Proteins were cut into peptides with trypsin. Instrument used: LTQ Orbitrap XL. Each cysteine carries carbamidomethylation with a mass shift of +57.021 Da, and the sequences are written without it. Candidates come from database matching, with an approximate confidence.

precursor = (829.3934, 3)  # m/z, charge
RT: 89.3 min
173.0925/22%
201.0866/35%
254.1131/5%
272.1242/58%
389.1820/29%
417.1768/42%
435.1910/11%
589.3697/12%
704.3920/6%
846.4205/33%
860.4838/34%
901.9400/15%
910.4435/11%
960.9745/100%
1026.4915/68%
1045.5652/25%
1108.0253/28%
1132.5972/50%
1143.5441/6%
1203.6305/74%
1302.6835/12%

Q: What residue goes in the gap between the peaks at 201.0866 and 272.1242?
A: Gap: 71.0376 | Match: alanine (A) | Residue mass: 71.0371

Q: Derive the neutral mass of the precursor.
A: Take the m/z, subtract 1.00728, multiply what remains by 3, and you get 2485.158 Da.

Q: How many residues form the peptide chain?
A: Residue count: 24.

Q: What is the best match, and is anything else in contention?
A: EAAYMTQCTQVASGQGVDAATAKK
Estimated probability: 99%

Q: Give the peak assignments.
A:
  173.0925 a2+
  201.0866 b2+
  254.1131 b3-H2O+
  272.1242 b3+
  417.1768 b4-H2O+
  435.1910 b4+
  589.3697 y6+
  704.3920 y7+
  846.4205 y17++
  860.4838 y9+
  901.9400 y18-NH3++
  910.4435 y18++
  960.9745 y19++
  1026.4915 y20++
  1045.5652 y11+
  1108.0253 y21++
  1132.5972 y12+
  1143.5441 y22++
  1203.6305 y13+
  1302.6835 y14+

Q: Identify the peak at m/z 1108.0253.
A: That's y21++ at m/z 1108.0253, in other words the last 21 residues (YMTQCTQVASGQGVDAATAKK), charge 2+.

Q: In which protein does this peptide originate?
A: Secreted protein (PP_5525, A0A140FW79), residues 31 to 54.

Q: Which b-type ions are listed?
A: b2, b3 and b4.

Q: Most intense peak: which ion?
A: Identity of m/z 960.9745: y19++ - the last 19 residues (TQCTQVASGQGVDAATAKK), charge 2+.